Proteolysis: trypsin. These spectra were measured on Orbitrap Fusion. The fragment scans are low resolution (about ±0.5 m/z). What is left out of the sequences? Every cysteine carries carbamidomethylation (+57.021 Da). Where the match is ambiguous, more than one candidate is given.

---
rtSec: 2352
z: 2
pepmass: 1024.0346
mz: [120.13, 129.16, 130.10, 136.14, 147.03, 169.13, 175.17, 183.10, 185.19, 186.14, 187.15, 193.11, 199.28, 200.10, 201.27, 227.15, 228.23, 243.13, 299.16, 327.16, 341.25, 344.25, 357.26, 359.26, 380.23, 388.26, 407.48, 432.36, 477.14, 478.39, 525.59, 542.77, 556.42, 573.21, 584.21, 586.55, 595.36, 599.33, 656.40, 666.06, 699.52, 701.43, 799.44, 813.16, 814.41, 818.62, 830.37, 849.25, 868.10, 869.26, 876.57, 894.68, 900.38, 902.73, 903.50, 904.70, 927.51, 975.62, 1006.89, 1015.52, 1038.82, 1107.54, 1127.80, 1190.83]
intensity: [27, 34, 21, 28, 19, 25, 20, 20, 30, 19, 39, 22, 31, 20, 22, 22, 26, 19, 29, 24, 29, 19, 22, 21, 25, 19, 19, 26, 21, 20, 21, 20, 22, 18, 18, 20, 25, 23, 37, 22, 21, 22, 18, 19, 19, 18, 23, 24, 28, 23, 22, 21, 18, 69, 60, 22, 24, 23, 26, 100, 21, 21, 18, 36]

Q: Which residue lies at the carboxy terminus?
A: K (lysine).

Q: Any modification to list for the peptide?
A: No.

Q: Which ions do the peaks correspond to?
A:
147.03 y1 +K
599.33 y5
927.51 y8 +NIT
1127.80 y10 +AE
299.16 b3 +QGL
849.25 b9
129.16 y1-H2O
169.13 b2-NH3
380.23 b4-H2O
120.13 imm. F

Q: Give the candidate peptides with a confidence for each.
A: QGLVVGTGHAAENITGFFTK
Match probability: 99%

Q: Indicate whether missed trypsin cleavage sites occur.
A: No missed sites.

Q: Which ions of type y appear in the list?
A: y1, y5, y8 and y10.

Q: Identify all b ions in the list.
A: b3 and b9.